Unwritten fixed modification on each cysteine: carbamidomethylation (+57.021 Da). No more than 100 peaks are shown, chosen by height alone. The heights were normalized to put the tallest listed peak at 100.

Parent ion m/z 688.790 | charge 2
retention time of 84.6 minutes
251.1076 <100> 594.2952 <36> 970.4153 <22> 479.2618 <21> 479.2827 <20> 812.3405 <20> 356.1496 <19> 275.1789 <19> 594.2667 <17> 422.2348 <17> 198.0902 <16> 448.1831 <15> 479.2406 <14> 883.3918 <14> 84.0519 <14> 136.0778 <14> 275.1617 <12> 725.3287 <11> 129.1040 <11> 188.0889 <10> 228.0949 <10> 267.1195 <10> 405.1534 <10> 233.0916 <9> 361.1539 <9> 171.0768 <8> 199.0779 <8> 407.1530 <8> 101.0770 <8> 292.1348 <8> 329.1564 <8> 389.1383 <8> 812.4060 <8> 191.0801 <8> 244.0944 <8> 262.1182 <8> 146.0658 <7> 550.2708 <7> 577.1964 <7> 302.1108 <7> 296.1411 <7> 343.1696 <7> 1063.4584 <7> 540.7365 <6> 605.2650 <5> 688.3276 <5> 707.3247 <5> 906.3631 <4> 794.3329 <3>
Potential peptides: {"DYQSASMN[+0.9840]GFGAK": 0.98}
Chemical formula: C58H85N15O22S; Monoisotopic mass: 1375.5714 Da; Bonds covered: 7 of 12; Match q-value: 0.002; Measured neutral mass: 1375.565 Da; Order not shown by the fragments: D1-Q3, F10-K13
Peak assignments: 422.2348 y4 | 479.2618 y5 | 594.2952 y6 | 725.3287 y7 | 812.3405 y8 | 883.3918 y9 | 970.4153 y10 | 407.1530 b3 | 794.3329 y8-H2O | 540.7365 y11-H2O^2+ | 389.1383 b3-H2O | 251.1076 a2 | 262.1182 GFG internal | 136.0778 imm Y

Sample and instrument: Sample details: organism: Helicobacter pylori. Proteins were subjected to digestion with trypsin.